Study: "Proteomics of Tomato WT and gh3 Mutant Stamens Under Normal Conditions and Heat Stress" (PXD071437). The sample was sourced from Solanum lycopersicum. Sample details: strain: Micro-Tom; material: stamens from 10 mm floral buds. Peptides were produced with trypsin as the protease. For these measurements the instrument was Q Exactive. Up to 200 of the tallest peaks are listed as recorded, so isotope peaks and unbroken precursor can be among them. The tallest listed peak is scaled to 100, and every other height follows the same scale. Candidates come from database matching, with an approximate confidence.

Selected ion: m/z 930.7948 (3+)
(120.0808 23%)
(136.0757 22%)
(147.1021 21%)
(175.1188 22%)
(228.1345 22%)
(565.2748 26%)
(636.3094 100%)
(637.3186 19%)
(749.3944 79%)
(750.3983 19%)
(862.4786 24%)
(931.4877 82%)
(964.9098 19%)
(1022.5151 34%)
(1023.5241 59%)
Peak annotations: 175.1188 -> y1 +R | 565.2748 -> y4 +ENF | 636.3094 -> y5 +A | 749.3944 -> y6 +L | 862.4786 -> y7 +L | 1022.5151 -> y8 +C(+57.02) | 228.1345 -> b2 +LN | 120.0808 -> F immonium | 637.3186 -> y5 isotope | 750.3983 -> y6 isotope
Ranked matches:
1. LNLDGIVVIGGDDSNTNAC(+57.02)LLAENFR, probability 0.90
Elemental formula: C118H192N34O42S
Bonds covered: 7 of 25
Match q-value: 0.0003
From protein: Pyrophosphate--fructose 6-phosphate 1-phosphotransferase subunit beta (PFP-BETA, A0A3Q7I7K7)
Order not fixed by the main ion series: L1-N2, L3-A18, E23-F25